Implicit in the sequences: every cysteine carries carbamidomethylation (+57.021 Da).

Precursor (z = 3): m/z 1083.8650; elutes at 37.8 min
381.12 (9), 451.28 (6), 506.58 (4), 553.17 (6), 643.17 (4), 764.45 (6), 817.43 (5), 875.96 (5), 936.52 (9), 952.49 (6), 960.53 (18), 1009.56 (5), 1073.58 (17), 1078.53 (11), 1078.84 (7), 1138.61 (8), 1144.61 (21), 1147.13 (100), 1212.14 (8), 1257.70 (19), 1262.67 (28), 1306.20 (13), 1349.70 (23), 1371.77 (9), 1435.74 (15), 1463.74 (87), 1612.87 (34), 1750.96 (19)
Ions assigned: 936.52: y8, 1073.58: y9 +H, 1144.61: y10 +A, 1257.70: y11 +L, 1612.87: y14 +NQL, 960.53: y17^2 +VAH, 1147.13: y20^2 +PYI, 1463.74: y27^2, 381.12: b3 +CYG, 553.17: b5 +GD, 1138.61: y20-17^2
Candidate: CYGGDSSTEPYIVAHNQLLAHATVVDLYR 90%
Error: +5.3 ppm | Matched intensity: 65% | Cleavages seen: 10 of 28 | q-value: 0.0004

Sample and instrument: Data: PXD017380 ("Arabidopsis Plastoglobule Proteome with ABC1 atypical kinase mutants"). Organism: Arabidopsis thaliana. Sample details: strain: Col-0; time: 2.5 weeks growth; medium: soil, 16 hour photoperiod. Proteins were proteolysed with trypsin. Which instrument? Q Exactive.